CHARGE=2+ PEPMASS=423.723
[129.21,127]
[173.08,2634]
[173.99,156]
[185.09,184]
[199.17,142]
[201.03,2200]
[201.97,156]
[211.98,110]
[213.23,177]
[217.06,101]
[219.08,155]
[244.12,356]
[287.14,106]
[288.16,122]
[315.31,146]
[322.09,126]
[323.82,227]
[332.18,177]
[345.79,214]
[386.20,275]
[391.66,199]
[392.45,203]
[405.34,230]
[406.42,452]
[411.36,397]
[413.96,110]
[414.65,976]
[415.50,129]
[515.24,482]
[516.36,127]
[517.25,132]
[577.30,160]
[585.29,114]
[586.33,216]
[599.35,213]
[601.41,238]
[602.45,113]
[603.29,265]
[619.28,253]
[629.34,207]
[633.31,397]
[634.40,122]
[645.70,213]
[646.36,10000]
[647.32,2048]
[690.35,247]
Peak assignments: 244.12: y2; 386.20: y4; 515.24: y5; 646.36: y6; 323.82: y6++; 201.03: b2; 603.29: b6; 629.34: y6-NH3; 173.08: a2; 414.65: precursor-H2O++; 516.36: y5 isotope; 647.32: y6 isotope
Putative IDs: {"TVMEAAPK": "99%"}
Elemental formula: C36H63N9O12S | Calculated mass: 845.4317 Da | Bonds covered: 4 of 7 | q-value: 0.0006 | Source protein: long-chain-alcohol dehydrogenase (HNR31_002379, A0A7W0C0N7) | Location: 223-230 | Precursor neutral mass: 845.431 Da | Residues the ladder does not order: T1-V2, P7-K8

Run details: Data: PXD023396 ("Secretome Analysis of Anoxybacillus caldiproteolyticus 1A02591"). The sample was sourced from Thermaerobacillus caldiproteolyticus. Culture supernatant after 12 h at 55°C in casein medium; proteins precipitated with TCA/acetone, denatured in guanidine-HCl, reduced, alkylated, trypsin digested, ZipTip C18 desalted; LC-MS/MS on LTQ Orbitrap Elite. Sample details: strain: 1A02591; material: culture supernatant (secretome); medium: casein medium (0.3% casein, 0.2% yeast extract, artificial seawater, pH 7.5); time: 12 h growth at 55°C; extract: TCA/acetone precipitated proteins, trypsin digest; genome: JAEILW000000000. The digestion used trypsin. Fragmentation was carried out by CID, with LTQ Orbitrap Elite as the instrument. Fragments were measured at unit resolution, so match them within 0.5 m/z.